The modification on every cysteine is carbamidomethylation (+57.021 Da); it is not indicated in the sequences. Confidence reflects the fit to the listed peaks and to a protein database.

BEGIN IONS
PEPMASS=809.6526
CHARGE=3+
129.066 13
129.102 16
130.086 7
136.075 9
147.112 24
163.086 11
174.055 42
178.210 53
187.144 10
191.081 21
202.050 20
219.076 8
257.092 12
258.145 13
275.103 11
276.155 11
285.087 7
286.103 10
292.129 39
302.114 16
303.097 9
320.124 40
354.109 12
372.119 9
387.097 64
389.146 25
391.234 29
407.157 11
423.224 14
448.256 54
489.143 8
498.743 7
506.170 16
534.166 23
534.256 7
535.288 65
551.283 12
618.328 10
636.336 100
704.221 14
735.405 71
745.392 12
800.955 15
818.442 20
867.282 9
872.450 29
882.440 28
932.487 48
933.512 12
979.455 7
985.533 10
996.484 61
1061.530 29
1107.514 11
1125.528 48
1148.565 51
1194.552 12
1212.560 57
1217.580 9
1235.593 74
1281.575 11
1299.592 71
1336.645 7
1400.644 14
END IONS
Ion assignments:
y6	636.336
y7	735.405
y5	535.288
y9	996.484
y4	448.256
y10	1125.528
y9-CH4SO	932.487
y10-CH4SO	1061.530
y3	391.234
y8	882.440
y1	147.112
y8-CH4SO	818.442
y1-H2O	129.102
y10-H2O	1107.514
y6-H2O	618.328
imm. Y	136.075
y1-NH3	130.086
y9^2+	498.743
y9-NH3	979.455
Possible identities:
1. KY(+79.97)KGNWT(+79.97)S(+79.97)PENM(+15.99)VTSGPFK - 99%
PTMs: phosphorylation on Y2, phosphorylation on T7, phosphorylation on S8 and oxidation on M12; Molecular formula: C98H150N25O39P3S; Precursor error: -4.0 ppm; Matched intensity: 40%; Bond coverage: 9 of 18

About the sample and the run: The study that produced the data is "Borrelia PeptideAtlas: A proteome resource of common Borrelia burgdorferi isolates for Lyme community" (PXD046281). Sample organism: Borreliella burgdorferi. Experimental condition: run type: fraction series; strain: B31-5A4; extract: total proteome, high pH reversed-phase fractionation; fraction: fraction 4.